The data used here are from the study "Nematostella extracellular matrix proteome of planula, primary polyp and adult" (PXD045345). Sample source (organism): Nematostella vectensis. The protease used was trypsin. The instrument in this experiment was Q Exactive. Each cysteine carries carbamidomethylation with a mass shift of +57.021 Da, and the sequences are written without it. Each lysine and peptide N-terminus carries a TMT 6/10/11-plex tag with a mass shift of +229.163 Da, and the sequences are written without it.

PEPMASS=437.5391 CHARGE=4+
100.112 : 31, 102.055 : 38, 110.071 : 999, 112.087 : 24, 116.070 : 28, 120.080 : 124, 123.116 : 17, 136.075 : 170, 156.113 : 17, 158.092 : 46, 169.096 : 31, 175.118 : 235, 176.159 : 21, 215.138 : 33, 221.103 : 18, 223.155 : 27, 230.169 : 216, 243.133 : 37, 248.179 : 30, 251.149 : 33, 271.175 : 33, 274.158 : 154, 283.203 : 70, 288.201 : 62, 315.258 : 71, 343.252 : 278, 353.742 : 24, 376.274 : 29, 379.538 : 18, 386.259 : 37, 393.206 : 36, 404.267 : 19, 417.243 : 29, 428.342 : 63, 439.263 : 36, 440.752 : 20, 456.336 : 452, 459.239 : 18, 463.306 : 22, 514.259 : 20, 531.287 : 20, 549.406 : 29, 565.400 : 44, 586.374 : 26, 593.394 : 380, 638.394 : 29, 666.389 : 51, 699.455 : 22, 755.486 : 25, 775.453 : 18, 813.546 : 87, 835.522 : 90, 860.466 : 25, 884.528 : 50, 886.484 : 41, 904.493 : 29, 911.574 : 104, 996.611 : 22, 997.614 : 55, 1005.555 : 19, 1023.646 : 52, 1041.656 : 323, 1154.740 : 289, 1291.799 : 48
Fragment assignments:
immonium E 102.055
immonium H 110.071
immonium R-17 112.087
y_1-17 158.092
internal PA 169.096
y_1 175.118
internal LE-28 215.138
internal IH-28 223.155
whole tag 230.169
internal LE 243.133
internal IH 251.149
y_2-17 271.175
y_2 288.201
a_1 315.258
b_1 343.252
b_4^2+ 353.742
a_2 428.342
y_4-17 439.263
b_2 456.336
a_3 565.400
internal EVK 586.374
b_3 593.394
internal LEVK 699.455
y_5 813.546
b_5 835.522
y_7-18 1023.646
y_7 1041.656
y_8 1154.740
y_9 1291.799
Candidates:
1. LIHLEVKPAIR, very strong
Formula: C76[13C]8H145N19[15N]2O18; Calculated monoisotopic mass: 1746.1286 Da; Share of listed intensity explained: 74%; Bonds covered: 8 of 10; Protein's organism: Nematostella vectensis; Measured neutral mass: 1746.127 Da; Order taken from the database: K7-A9